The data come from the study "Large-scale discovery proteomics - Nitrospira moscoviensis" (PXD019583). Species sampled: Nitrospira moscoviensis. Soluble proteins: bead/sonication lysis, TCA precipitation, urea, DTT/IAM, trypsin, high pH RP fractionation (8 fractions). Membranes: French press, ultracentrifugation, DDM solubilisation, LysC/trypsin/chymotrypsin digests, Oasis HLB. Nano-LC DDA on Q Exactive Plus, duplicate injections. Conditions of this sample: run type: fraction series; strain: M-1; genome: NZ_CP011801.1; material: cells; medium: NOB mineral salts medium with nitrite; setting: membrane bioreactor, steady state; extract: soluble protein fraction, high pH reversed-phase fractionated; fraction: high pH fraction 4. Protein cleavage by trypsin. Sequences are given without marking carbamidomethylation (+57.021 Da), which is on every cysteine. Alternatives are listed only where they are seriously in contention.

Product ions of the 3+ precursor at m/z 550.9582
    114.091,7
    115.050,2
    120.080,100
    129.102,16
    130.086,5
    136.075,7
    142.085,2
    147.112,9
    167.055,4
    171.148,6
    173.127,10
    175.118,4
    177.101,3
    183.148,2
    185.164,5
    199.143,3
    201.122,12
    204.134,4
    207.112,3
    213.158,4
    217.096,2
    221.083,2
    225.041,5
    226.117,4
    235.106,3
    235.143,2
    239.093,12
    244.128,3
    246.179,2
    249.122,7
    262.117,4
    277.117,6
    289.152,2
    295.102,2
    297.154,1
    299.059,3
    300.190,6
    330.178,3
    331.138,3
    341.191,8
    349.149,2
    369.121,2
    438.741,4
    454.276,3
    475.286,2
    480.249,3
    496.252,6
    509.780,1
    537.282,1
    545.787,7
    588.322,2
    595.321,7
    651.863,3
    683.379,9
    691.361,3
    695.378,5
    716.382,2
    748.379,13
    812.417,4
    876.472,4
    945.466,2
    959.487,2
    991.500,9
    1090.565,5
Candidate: GGFSLVVDKGSEQTVK [very high]
Modifications: none; Elemental formula: C72H119N19O25; Calculated monoisotopic mass: 1649.8625 Da; Precursor mass error: -5.9 ppm; Matched intensity: 69%; Bonds covered: 12 of 15; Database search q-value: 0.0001; Protein match: Putative Periplasmic chaperone Skp (NITMOv2_1689, A0A0K2GB62); Residues: 143-158; Order not fixed by the main ion series: S11-E12, Q13-T14
Marked peaks:
    114.091,7 [unassigned]
    115.050,2 [b2]
    120.080,100 [imm(F)]
    129.102,16 [y1-H2O]
    130.086,5 [y1-NH3]
    136.075,7 [unassigned]
    142.085,2 [unassigned]
    147.112,9 [y1]
    167.055,4 [unassigned]
    171.148,6 [internal VV-CO]
    173.127,10 [internal SL-CO]
    175.118,4 [unassigned]
    177.101,3 [unassigned]
    183.148,2 [unassigned]
    185.164,5 [internal LV-CO]
    199.143,3 [internal VV]
    201.122,12 [internal SL]
    204.134,4 [unassigned]
    207.112,3 [internal FS-CO]
    213.158,4 [internal LV]
    217.096,2 [internal FS-H2O]
    221.083,2 [unassigned]
    225.041,5 [unassigned]
    226.117,4 [unassigned]
    235.106,3 [internal FS]
    235.143,2 [unassigned]
    239.093,12 [unassigned]
    244.128,3 [internal DK]
    246.179,2 [y2]
    249.122,7 [unassigned]
    262.117,4 [b3]
    277.117,6 [unassigned]
    289.152,2 [unassigned]
    295.102,2 [unassigned]
    297.154,1 [unassigned]
    299.059,3 [unassigned]
    300.190,6 [internal SLV]
    330.178,3 [unassigned]
    331.138,3 [b4-H2O]
    341.191,8 [unassigned]
    349.149,2 [b4]
    369.121,2 [unassigned]
    438.741,4 [y8++]
    454.276,3 [unassigned]
    475.286,2 [y4]
    480.249,3 [unassigned]
    496.252,6 [y9++]
    509.780,1 [unassigned]
    537.282,1 [unassigned]
    545.787,7 [y10++]
    588.322,2 [unassigned]
    595.321,7 [y11++]
    651.863,3 [y12++]
    683.379,9 [unassigned]
    691.361,3 [y6]
    695.378,5 [y13++]
    716.382,2 [unassigned]
    748.379,13 [y7]
    812.417,4 [unassigned]
    876.472,4 [y8]
    945.466,2 [unassigned]
    959.487,2 [unassigned]
    991.500,9 [y9]
    1090.565,5 [y10]